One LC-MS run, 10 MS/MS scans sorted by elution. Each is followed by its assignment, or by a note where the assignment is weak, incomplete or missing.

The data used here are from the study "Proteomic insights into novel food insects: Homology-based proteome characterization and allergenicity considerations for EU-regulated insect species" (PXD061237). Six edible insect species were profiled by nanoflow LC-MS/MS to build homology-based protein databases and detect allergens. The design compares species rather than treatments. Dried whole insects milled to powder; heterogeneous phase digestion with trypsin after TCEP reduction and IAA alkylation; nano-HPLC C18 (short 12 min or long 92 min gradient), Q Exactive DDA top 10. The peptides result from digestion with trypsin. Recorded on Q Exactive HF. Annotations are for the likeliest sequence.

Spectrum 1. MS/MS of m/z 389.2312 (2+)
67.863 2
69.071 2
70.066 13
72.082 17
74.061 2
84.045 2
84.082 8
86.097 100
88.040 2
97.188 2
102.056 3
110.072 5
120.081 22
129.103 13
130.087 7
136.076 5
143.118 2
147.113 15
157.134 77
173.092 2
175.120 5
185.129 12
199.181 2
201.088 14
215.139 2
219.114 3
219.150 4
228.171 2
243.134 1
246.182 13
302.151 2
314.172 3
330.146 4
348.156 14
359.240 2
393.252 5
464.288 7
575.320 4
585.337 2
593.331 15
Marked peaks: none made
Possible peptides: unidentified

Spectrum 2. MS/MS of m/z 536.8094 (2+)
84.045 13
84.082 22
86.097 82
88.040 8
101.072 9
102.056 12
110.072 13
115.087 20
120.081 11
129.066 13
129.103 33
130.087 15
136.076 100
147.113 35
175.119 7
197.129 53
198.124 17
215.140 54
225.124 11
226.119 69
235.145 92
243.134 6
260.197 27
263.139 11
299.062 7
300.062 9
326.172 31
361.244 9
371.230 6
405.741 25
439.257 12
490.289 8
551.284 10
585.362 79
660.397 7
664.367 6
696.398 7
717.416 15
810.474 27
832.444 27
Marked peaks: y1 147.113; y2 260.197; y5 585.362; y7 810.474; y7²⁺ 405.741; b2 263.139; y1-H2O 129.103; y1-NH3 130.087; y3-H2O 371.230; y6-NH3 696.398; a2 235.145; internal VP 197.129; internal PQ-CO 198.124; internal EI-CO 215.140; internal EI-H2O 225.124; internal PQ 226.119; internal EI 243.134; internal PVE 326.172; internal PVEI 439.257; internal PQPVE 551.284; internal PQPVEI 664.367; imm. E-H2O 84.045; imm. K-NH3 84.082; imm. L/I 86.097; imm. Q 101.072; imm. E 102.056; imm. Y 136.076
Possible peptides: {"YVPQPVEIK": "moderate"}

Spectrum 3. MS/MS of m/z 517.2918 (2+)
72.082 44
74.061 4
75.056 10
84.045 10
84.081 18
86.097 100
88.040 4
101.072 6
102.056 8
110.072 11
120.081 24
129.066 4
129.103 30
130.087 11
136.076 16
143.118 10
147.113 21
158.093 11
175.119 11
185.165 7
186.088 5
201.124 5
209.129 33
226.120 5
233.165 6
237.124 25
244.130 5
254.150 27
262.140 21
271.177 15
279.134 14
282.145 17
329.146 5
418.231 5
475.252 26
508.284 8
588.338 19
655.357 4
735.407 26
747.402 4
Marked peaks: none made
Possible peptides: no confident match

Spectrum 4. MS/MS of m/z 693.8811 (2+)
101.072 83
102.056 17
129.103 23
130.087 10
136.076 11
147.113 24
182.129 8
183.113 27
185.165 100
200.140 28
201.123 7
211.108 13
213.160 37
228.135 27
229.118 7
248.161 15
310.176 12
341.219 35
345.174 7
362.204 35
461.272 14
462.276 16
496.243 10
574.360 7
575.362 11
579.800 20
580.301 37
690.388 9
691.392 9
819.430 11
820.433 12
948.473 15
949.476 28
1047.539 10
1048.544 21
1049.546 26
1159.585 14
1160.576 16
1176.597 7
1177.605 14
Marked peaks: none made
Possible peptides: unidentified

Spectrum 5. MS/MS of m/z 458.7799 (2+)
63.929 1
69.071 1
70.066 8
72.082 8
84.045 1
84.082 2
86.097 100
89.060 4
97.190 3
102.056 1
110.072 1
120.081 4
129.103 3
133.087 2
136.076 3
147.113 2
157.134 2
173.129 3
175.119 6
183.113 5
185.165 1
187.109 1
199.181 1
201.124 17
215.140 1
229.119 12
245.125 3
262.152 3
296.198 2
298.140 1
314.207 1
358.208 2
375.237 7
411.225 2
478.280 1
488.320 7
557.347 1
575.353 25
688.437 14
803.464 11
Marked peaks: y1 175.119; y2 262.152; y3 375.237; y4 488.320; y5 575.353; y6 688.437; y7 803.464; b2 229.119; y2-NH3 245.125; y3-NH3 358.208; y5-H2O 557.347; b4-H2O 411.225; a2 201.124; a3 314.207; imm. L/I 86.097
Possible peptides: {"LDISIISR": "very strong"}
Modifications: none
Monoisotopic mass: 915.5389 Da
Share of listed intensity explained: 77%

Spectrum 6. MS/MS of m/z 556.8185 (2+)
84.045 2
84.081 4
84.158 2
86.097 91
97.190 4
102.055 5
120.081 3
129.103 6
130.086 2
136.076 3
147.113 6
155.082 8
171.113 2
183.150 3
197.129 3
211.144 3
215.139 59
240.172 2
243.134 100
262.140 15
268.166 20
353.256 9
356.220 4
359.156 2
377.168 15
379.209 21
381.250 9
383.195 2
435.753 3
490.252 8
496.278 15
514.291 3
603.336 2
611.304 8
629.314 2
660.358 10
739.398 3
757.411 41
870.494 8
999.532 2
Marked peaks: none made
Possible peptides: unknown

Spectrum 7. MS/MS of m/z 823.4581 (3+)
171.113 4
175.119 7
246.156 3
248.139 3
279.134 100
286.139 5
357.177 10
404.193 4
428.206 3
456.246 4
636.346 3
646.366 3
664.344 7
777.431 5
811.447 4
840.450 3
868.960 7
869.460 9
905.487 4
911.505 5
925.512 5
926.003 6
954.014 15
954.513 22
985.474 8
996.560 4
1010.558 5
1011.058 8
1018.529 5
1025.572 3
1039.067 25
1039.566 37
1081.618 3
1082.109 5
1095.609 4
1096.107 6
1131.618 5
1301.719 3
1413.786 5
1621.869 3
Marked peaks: none made
Possible peptides: no peptide assigned

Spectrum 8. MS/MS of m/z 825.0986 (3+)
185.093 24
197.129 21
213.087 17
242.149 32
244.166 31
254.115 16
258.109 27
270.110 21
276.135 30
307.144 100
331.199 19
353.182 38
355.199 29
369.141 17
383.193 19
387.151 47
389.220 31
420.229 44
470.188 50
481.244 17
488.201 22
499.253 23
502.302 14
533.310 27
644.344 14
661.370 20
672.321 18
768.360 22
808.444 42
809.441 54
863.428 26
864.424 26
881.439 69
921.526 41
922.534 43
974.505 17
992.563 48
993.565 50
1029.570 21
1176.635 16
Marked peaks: none made
Possible peptides: unassigned

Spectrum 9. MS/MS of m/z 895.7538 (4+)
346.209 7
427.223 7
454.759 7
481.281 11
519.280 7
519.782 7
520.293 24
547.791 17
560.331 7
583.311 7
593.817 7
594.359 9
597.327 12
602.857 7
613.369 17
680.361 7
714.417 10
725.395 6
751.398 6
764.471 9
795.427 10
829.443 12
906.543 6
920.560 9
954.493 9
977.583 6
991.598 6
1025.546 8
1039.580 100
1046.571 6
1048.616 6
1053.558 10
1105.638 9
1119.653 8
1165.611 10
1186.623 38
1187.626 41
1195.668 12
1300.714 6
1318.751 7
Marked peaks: none made
Possible peptides: none found

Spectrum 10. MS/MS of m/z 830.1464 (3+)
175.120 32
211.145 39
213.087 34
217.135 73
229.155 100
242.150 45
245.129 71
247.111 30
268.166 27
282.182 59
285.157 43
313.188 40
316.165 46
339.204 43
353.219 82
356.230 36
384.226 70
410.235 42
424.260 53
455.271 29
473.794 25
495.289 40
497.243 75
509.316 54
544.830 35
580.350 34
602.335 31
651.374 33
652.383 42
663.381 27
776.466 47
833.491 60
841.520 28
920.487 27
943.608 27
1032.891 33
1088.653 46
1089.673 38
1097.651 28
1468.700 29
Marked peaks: none made
Possible peptides: no peptide assigned